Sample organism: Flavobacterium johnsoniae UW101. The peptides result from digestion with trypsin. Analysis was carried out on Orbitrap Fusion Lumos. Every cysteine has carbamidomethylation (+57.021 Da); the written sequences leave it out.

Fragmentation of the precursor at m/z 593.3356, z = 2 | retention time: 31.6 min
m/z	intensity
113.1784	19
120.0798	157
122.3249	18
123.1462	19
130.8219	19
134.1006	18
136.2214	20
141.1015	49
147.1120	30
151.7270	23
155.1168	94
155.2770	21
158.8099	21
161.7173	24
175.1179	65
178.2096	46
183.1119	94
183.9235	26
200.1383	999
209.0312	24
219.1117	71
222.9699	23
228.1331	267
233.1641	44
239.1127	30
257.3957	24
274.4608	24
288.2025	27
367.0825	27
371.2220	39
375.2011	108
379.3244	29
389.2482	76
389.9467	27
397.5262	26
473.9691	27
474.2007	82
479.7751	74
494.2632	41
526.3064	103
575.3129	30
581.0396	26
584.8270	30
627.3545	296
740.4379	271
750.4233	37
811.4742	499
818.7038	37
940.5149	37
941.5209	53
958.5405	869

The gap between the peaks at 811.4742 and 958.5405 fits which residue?
With a residue mass of 147.0684, phenylalanine (F) matches the gap of 147.0663.

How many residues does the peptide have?
It contains 10 residues.

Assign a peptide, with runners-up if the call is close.
#1 NIFALTHTLR | very strong, 99%

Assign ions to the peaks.
120.0798 is imm F; 175.1179 is y1; 200.1383 is a2; 219.1117 is FA internal; 228.1331 is b2; 239.1127 is TH internal; 288.2025 is y2; 375.2011 is b3; 389.2482 is y3; 479.7751 is y8^2; 526.3064 is y4; 584.8270 is precursor-NH3^2; 627.3545 is y5; 740.4379 is y6; 811.4742 is y7; 941.5209 is y8-NH3; 958.5405 is y8

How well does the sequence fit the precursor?
The m/z should be 593.3406 in theory, so the error is -8.4 ppm.

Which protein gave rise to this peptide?
Response regulator receiver protein (Fjoh_3353, A5FEK3), residues 15 to 24.